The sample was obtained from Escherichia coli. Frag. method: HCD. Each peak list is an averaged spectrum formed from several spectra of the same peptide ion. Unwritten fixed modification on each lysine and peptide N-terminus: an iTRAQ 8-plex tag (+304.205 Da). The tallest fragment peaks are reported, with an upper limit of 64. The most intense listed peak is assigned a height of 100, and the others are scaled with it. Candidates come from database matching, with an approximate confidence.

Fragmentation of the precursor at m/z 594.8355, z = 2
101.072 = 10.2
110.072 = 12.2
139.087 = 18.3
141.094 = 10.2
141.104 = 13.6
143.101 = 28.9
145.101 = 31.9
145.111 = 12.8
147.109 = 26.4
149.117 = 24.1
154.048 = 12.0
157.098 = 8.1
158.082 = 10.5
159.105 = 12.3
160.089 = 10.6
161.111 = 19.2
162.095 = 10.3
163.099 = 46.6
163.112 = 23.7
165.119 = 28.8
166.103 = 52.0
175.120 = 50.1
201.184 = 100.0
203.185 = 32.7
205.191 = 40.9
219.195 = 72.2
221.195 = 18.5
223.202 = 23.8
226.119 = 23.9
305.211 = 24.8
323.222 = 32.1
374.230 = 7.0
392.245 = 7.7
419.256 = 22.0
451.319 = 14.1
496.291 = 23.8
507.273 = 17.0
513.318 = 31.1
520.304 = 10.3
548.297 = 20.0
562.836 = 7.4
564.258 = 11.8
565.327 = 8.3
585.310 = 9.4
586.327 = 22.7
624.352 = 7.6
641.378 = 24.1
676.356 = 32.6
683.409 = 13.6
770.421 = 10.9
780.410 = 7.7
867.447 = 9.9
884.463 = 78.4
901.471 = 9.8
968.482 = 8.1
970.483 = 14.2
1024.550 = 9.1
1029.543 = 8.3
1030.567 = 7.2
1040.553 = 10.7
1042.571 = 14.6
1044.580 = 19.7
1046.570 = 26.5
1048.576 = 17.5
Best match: NEQPQIR [0.99]
Calculated monoisotopic mass: 1187.6565 Da
Backbone bonds with an ion: 5 of 6
Organism: Escherichia coli
Assignments:
y1 175.12
y4 513.32
y5 641.38
y6 770.42
b1 419.26
b2 548.30
b3 676.36
b5 901.47
y4-NH3 496.29
y5-NH3 624.35
a2 520.30
prec-NH3 2+ 586.33
imm. Q 101.07
tag ion 305.21